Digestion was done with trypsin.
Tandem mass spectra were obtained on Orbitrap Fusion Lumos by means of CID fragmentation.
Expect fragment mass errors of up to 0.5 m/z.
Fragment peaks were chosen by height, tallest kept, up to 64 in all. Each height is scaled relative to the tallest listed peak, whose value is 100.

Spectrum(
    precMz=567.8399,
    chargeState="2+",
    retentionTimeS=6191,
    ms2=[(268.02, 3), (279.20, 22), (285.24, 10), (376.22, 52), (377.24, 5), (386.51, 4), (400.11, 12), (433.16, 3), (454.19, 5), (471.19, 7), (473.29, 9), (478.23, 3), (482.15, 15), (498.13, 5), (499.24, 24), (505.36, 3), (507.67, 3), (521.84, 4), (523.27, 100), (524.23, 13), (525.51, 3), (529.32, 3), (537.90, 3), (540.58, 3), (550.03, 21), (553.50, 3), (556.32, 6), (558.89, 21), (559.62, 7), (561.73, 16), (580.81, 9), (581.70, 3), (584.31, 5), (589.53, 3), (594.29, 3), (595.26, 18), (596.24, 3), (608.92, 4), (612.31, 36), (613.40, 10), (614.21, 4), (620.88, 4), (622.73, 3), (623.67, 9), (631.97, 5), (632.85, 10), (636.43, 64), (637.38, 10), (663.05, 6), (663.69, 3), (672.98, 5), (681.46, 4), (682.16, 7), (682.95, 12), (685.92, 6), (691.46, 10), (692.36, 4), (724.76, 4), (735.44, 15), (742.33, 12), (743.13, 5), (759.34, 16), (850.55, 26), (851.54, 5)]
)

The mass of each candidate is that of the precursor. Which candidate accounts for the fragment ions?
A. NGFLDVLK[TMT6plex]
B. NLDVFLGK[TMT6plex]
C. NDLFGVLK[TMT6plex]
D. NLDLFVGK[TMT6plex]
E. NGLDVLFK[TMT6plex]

E; NGLDVLFK[TMT6plex]. Per candidate, the matched b and y ions number 3 for A, 5 for B, 2 for C, 4 for D and 11 for E.

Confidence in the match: 99%
Labelled peaks:
268.02 → b3-NH3
285.24 → b3
376.22 → y1
377.24 → y1 iso1
400.11 → b4
471.19 → a5
482.15 → b5-NH3
499.24 → b5
505.36 → y2-H2O
523.27 → y2
524.23 → y2 iso1
558.89 → precursor-H2O^2+
584.31 → a6
594.29 → b6-H2O
595.26 → b6-NH3
596.24 → b6-NH3 iso1
612.31 → b6
613.40 → b6 iso1
636.43 → y3
637.38 → y3 iso1
735.44 → y4
742.33 → b7-NH3
759.34 → b7
850.55 → y5
851.54 → y5 iso1